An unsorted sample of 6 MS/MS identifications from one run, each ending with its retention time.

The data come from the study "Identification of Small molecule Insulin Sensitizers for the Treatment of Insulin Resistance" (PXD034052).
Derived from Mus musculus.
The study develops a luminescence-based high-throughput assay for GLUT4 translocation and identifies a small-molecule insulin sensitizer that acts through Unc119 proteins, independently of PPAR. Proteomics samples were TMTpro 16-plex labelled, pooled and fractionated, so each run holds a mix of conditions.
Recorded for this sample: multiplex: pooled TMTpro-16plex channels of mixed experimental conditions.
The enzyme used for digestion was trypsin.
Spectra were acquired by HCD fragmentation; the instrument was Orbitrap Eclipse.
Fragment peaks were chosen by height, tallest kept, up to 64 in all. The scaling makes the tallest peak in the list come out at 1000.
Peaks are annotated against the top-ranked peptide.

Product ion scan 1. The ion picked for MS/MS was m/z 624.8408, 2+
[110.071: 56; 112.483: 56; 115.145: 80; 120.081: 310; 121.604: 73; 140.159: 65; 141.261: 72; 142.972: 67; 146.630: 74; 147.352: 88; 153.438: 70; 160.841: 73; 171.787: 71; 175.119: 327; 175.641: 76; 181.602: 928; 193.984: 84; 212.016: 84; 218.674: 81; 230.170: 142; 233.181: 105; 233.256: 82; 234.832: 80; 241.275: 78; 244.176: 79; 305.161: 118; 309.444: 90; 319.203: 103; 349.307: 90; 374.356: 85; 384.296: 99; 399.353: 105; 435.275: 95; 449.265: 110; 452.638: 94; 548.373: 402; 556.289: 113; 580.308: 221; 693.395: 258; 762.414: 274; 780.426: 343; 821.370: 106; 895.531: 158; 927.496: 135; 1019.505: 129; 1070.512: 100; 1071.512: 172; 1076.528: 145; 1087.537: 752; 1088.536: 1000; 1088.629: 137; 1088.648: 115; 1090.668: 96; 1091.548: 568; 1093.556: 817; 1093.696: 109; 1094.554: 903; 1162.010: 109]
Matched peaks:
mz,ion
175.12,y1 +R
556.29,y4 +SFF
449.27,b2 +(tmtpro)-SG
580.31,b3 +M
693.40,b4 +L
780.43,b5 +S
927.50,b6 +F
305.16,y2-NH3
762.41,b5-H2O
120.08,immonium F
Assignment: (tmtpro)-SGMLSFFR
Match confidence: confident
Other possibilities: none
Elution time: 47.7 minutes

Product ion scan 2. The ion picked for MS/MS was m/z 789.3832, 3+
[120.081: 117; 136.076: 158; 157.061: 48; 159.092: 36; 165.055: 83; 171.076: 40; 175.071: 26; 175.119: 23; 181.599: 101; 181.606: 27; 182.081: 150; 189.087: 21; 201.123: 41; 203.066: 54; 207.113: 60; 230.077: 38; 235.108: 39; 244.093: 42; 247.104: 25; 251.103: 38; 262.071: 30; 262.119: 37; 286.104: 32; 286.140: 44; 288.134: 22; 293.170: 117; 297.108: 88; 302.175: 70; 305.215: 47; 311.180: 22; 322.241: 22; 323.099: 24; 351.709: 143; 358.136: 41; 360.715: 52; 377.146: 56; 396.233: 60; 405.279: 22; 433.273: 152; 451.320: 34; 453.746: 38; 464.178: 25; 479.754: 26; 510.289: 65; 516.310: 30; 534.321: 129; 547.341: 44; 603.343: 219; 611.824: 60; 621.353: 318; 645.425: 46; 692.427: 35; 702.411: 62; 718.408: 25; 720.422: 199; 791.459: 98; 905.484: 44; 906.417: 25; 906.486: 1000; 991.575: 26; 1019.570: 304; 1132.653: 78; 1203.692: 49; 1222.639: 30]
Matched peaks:
mz,ion
182.08,y1 +Y
297.11,y2 +D
433.27,b1 +(tmtpro)-Q
534.32,b2 +T
621.35,b3 +S
720.42,b4 +V
791.46,b5 +A
906.49,b6 +D
1019.57,b7 +L
1132.65,b8 +L
1203.69,b9 +A
516.31,b2-H2O
603.34,b3-H2O
702.41,b4-H2O
405.28,a1
692.43,a4
991.58,a7
171.08,int. TS-H2O
175.07,int. SD-CO
189.09,int. TS
203.07,int. SD
207.11,int. SF-CO
230.08,int. ND
235.11,int. SF
244.09,int. DQ
262.12,int. FN
286.14,int. VAD
358.14,int. NDQ
377.15,int. FND
464.18,int. SFND
120.08,immonium F
136.08,immonium Y
305.22,cleaved tag
Assignment: (tmtpro)-QTSVADLLASFNDQSTSDY
Match confidence: confident
Other possibilities: none
Elution time: 75.4 minutes

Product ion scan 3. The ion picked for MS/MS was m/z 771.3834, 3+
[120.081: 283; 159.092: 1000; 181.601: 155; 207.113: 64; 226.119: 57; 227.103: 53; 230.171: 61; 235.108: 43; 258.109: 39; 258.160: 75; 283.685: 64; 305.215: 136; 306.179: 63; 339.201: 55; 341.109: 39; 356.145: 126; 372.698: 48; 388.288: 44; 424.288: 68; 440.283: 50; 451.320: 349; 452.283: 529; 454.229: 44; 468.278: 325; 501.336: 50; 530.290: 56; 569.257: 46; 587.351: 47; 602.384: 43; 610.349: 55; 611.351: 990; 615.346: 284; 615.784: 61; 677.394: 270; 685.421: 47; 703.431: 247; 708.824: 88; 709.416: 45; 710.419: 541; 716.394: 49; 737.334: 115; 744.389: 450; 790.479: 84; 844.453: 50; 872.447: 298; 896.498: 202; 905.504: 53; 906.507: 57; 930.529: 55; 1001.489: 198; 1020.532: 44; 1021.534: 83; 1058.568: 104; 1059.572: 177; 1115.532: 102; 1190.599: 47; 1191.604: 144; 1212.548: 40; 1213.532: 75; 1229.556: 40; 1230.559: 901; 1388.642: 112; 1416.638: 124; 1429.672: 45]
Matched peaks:
mz,ion
451.32,y1 +K(tmtpro)
611.35,y2 +C(cam)
306.18,y2++
710.42,y3 +V
896.50,y4 +W
468.28,b1 +(tmtpro)-Y
615.35,b2 +F
744.39,b3 +E
872.45,b4 +Q
1001.49,b5 +E
1115.53,b6 +N
1230.56,b7 +D
1416.64,b8 +W
1212.55,b7-H2O
1213.53,b7-NH3
440.28,a1
587.35,a2
716.39,a3
844.45,a4
1388.64,a8
258.11,int. EQ
120.08,immonium F
159.09,immonium W
305.22,cleaved tag
Assignment: (tmtpro)-YFEQENDWWVC(cam)K(tmtpro)
Match confidence: confident
Other possibilities: none
Elution time: 52.0 minutes

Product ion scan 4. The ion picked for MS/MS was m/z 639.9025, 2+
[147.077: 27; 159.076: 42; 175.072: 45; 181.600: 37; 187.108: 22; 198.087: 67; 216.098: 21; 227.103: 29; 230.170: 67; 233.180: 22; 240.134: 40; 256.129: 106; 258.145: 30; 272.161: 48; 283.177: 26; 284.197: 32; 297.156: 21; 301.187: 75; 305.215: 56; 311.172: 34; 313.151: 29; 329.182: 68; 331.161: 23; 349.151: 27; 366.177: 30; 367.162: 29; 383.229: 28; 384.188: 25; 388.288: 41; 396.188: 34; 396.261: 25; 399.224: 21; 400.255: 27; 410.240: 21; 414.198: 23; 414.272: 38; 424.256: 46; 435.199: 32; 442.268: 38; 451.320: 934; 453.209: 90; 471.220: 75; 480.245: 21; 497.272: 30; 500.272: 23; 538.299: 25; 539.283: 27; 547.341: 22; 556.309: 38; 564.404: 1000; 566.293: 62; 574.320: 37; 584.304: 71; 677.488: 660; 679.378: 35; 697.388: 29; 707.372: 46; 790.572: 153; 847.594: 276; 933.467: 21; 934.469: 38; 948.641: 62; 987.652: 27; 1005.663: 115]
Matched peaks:
mz,ion
451.32,y1 +K(tmtpro)
564.40,y2 +L
677.49,y3 +L
790.57,y4 +L
847.59,y5 +G
948.64,y6 +T
1005.66,y7 +G
175.07,b2 +SS
331.16,b4 +VG
987.65,y7-H2O
256.13,b3-H2O
313.15,b4-H2O
414.20,b5-H2O
471.22,b6-H2O
584.30,b7-H2O
697.39,b8-H2O
147.08,a2
159.08,int. GT
187.11,int. SV
198.09,int. GTG-H2O
216.10,int. GTG
240.13,int. VGT-H2O
258.15,int. VGT
272.16,int. TGL
284.20,int. GLL
329.18,int. GTGL
305.22,cleaved tag
Assignment: SSVGTGLLLK(tmtpro)
Match confidence: confident
Other possibilities: none
Elution time: 27.3 minutes

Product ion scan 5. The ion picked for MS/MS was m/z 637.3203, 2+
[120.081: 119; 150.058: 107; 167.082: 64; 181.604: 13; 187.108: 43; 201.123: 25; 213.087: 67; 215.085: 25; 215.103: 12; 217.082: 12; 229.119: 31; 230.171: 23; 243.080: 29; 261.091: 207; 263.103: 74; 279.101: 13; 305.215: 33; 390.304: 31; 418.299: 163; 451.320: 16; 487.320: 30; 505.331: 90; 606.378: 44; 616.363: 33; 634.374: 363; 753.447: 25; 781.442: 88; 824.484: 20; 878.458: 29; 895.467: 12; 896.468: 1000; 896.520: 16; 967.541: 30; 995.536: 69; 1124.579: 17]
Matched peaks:
mz,ion
150.06,y1 +M
279.10,y2 +E
418.30,b1 +(tmtpro)-L
505.33,b2 +S
634.37,b3 +E
781.44,b4 +F
896.47,b5 +D
995.54,b6 +V
1124.58,b7 +E
261.09,y2-H2O
487.32,b2-H2O
616.36,b3-H2O
878.46,b5-H2O
390.30,a1
606.38,a3
753.45,a4
967.54,a6
187.11,int. DV-CO
201.12,int. VE-CO
215.10,int. DV
217.08,int. SE
229.12,int. VE
263.10,int. FD
120.08,immonium F
305.22,cleaved tag
Assignment: (tmtpro)-LSEFDVEM
Match confidence: confident
Other possibilities: none
Elution time: 54.4 minutes

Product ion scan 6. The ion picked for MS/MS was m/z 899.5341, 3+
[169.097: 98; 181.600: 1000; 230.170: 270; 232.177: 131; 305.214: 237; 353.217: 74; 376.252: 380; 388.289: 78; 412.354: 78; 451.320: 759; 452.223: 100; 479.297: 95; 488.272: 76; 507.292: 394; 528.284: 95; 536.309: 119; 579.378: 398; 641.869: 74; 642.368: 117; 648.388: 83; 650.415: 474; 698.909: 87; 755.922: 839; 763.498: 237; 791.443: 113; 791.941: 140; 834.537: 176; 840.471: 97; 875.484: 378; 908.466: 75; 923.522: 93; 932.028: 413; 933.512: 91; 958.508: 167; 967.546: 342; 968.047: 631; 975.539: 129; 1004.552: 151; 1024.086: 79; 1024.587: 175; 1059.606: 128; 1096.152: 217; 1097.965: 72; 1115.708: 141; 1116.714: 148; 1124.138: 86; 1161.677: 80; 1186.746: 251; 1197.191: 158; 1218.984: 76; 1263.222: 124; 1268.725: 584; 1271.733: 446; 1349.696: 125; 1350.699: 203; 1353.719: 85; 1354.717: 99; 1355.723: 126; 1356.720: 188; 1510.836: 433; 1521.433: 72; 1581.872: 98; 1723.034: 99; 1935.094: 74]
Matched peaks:
mz,ion
451.32,y1 +K(tmtpro)
579.38,y2 +Q
650.42,y3 +A
763.50,y4 +L
834.54,y5 +A
1115.71,y8 +PAL
1186.75,y9 +A
376.25,b1 +(tmtpro)-A
507.29,b2 +M
975.54,b6
488.27,b6++
641.87,b9++ +PPI
1510.84,b11 +ID
755.92,b11++
1581.87,b12 +A
791.44,b12++
875.48,b14++ +PA
932.03,b15++ +L
967.55,b16++ +A
1024.09,b17++ +L
1059.61,b18++ +A
958.51,b6-NH3
528.28,b7-NH3++
923.52,b15-NH3++
479.30,a2
169.10,int. AP
353.22,int. APAL
536.31,int. PPIID
305.21,cleaved tag
791.94,b12++ isotope
968.05,b16++ isotope
1024.59,b17++ isotope
1116.71,y8 isotope
Assignment: (tmtpro)-AMPNTRPPIIDAPALALAQK(tmtpro)
Match confidence: confident
Other possibilities: none
Elution time: 55.6 minutes